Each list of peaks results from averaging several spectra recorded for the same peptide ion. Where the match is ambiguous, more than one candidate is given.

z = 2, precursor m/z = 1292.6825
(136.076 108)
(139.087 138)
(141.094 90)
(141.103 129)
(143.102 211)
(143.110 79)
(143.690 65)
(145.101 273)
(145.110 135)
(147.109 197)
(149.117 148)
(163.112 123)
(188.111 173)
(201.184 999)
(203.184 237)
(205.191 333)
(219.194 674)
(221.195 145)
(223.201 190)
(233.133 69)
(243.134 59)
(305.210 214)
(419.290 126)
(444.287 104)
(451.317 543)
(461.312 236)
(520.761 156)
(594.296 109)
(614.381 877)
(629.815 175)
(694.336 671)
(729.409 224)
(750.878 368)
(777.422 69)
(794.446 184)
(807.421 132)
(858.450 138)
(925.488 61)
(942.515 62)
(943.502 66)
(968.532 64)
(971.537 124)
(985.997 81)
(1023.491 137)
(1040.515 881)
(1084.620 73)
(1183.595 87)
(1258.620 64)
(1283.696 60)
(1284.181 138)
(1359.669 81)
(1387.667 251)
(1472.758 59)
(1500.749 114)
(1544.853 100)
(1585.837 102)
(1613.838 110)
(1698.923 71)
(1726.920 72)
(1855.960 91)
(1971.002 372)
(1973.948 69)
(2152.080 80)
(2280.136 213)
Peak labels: {"y1 +K[+304.2054]": 451.317, "y2 +Y": 614.381, "y3 +D": 729.409, "y4 +E": 858.450, "y5 +L": 971.537, "y6 +L": 1084.620, "y10": 1544.853, "b1 +[+304.2054]-R": 461.312, "b4 +GFE": 794.446, "b5 +M": 925.488, "b6 +D": 1040.515, "b8 +FA": 1258.620, "b8^2": 629.815, "b9 +E": 1387.667, "b9^2": 694.336, "b10 +L": 1500.749, "b10^2": 750.878, "b11 +L": 1613.838, "b11^2": 807.421, "b12 +L": 1726.920, "b13 +E": 1855.960, "b14 +D": 1971.002, "b14^2": 985.997, "b4-17": 777.422, "b6-17": 1023.491, "a9": 1359.669, "a10": 1472.758, "a11": 1585.837, "a12": 1698.923, "p-17^2": 1284.181, "internal EL": 243.134, "imm(Y)": 136.076, "cleaved tag": 305.210}
Call: [+304.2054]-RGFEMDFAELLLEDYK[+304.2054] (prob. 99%)
Mods: an iTRAQ 8-plex tag on the N-terminus and an iTRAQ 8-plex tag on K16
Calculated mass: 2583.3504 Da
Explained intensity: 55%
Bond coverage: 12 of 15

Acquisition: The origin of the sample is Escherichia coli. Note that fragmentation was by HCD.